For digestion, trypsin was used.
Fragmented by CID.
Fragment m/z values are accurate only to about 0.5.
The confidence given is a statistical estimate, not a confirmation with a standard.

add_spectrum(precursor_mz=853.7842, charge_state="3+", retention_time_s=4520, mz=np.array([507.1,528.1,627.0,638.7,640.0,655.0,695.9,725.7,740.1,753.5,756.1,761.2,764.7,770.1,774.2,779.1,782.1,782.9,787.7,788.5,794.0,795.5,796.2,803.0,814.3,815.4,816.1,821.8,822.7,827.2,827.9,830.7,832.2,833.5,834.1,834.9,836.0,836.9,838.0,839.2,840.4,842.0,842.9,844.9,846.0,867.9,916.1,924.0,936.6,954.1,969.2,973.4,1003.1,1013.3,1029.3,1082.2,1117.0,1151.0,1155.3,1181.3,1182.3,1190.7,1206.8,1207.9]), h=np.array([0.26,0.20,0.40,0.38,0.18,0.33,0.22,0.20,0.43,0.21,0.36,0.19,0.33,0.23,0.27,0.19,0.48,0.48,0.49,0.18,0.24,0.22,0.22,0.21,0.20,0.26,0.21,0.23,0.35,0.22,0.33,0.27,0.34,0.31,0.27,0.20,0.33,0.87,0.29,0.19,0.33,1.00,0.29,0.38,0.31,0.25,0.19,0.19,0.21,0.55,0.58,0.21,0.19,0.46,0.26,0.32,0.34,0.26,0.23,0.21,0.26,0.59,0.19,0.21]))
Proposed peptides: {"SINNANVLAVAGM[Oxidation]STSPETAIEILK": "90%"}
Mods: oxidation on M13; Elemental formula: C109H187N29O39S; Precursor mass error: +1.8 ppm; Neutral mass: 2558.331 Da
Assignments: 787.7 (y7) | 832.2 (y16++) | 867.9 (y17++ +A) | 924.0 (y18++ +L) | 822.7 (b17++) | 973.4 (y19++ or b20++) | 788.5 (y7 13C)